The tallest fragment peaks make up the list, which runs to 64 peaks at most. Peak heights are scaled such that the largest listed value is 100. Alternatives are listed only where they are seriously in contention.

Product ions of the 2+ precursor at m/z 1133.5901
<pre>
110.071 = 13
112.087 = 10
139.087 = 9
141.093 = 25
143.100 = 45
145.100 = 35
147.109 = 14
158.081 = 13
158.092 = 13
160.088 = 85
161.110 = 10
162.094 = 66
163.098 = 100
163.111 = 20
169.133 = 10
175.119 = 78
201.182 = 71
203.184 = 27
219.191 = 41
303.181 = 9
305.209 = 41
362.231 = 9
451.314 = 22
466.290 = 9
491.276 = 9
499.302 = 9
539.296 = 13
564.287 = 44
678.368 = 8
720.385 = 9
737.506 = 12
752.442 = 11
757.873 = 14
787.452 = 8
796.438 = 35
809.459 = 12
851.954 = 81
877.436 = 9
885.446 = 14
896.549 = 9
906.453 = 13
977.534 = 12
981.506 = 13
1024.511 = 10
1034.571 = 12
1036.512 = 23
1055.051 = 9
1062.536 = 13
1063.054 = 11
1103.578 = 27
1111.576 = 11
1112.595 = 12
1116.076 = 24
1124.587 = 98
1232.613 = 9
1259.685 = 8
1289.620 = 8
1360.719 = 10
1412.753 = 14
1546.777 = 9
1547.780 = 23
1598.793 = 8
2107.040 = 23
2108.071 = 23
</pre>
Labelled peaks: 175.119 y1 +R, 303.181 y3 +GA, 499.302 y5 +PV, 752.442 y8 +PVG, 809.459 y9 +G, 977.534 y11 +PA, 1034.571 y12 +G, 1259.685 y15 +GPA, 1360.719 y16 +T, 1546.777 y18 +GE, 851.954 y19++ +R, 564.287 b3 +(itraq8)-SGD, 720.385 b4 +R, 906.453 b6 +GE, 1232.613 b10, 1289.620 b11 +G, 757.873 b14++ +PAG, 158.092 y1-NH3, 539.296 y6-NH3, 1124.587 parent-H2O++, 112.087 immonium R-NH3, 305.209 intact tag
Match: (itraq8)-SGDRGETGPAGPAGPVGPVGAR
Probability: 99%
Mods: an iTRAQ 8-plex tag on the N-terminus; Formula: C88[13C]7H156N31[15N]O32; Calculated mass: 2265.1769 Da; Mass error: -4.9 ppm; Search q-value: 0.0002; Protein match: Collagen alpha-1(I) chain (COL1A1, P02452); Observed mass: 2265.166 Da

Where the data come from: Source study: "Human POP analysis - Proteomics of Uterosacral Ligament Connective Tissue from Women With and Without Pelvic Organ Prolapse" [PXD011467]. The sample material stems from Homo sapiens. Sample conditions: material: uterosacral ligament connective tissue. The protein sample was treated with trypsin for digestion. Instrument | Q Exactive.